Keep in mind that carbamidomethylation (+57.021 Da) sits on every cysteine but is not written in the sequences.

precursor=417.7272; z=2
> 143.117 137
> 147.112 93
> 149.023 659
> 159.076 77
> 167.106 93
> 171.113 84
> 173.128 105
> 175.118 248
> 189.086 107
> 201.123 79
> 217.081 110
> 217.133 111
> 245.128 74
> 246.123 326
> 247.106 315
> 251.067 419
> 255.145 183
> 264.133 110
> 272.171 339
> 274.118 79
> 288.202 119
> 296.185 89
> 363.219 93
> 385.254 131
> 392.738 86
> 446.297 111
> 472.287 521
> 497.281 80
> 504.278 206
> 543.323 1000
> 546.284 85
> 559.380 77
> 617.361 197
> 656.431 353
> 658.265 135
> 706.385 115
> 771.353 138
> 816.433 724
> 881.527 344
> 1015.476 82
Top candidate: QYASLPR
How sure: 0.99
PTMs: none; Molecular formula: C37H59N11O11; Bond coverage: 6 of 6; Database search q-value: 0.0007; From protein: Partitioning defective 3 homolog B (PARD3B, Q8TEW8); Precursor neutral mass: 833.440 Da; Residues the ladder does not order: none
Peaks accounted for: 175.118 y1; 255.145 y2-NH3; 264.133 a2; 272.171 y2; 274.118 b2-H2O; 385.254 y3; 472.287 y4; 543.323 y5; 706.385 y6

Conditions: The sample under study is from Homo sapiens. Sample details: material: kidney glomeruli (laser-microdissected, FFPE biopsy); clinical group: membranous nephropathy. Protein digestion was performed with trypsin. Note that the instrument was Q Exactive.